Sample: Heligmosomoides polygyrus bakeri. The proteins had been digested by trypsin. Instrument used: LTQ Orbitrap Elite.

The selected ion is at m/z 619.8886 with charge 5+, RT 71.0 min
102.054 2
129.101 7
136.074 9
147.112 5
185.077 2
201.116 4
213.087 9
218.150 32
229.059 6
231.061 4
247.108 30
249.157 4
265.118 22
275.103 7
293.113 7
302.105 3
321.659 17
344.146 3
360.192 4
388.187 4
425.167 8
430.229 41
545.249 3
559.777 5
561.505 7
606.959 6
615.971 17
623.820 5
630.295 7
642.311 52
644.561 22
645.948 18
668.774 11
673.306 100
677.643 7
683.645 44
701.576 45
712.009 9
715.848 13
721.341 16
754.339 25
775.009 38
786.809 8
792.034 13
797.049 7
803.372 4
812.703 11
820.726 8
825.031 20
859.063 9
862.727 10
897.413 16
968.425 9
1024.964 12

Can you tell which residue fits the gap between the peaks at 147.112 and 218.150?
Peak-to-peak difference 71.038; matches alanine (A), residue mass 71.037.

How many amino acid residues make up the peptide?
Its length is 26 residues.

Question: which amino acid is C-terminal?
Residue: lysine (K).

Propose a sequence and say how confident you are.
1. EYIDDAEDKKPEDWDKPEHIPDPDAK (99%)

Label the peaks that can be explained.
- a1, 102.054
- y1-H2O, 129.101
- imm(Y), 136.074
- y1, 147.112
- y2, 218.150
- a2, 265.118
- b2-H2O, 275.103
- b2, 293.113
- y6^2+, 321.659
- int(IDD), 344.146
- b3-H2O, 388.187
- int(PDPD), 425.167
- y4, 430.229
- y10^2+, 559.777
- y11^2+, 623.820
- y16^3+, 630.295
- y6, 642.311
- y20^3+, 797.049
- y21^3+, 820.726
- y22^3+, 859.063
- y23^3+, 897.413

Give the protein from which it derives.
Calreticulin (crt, Q0VJ74), residues 219 to 244.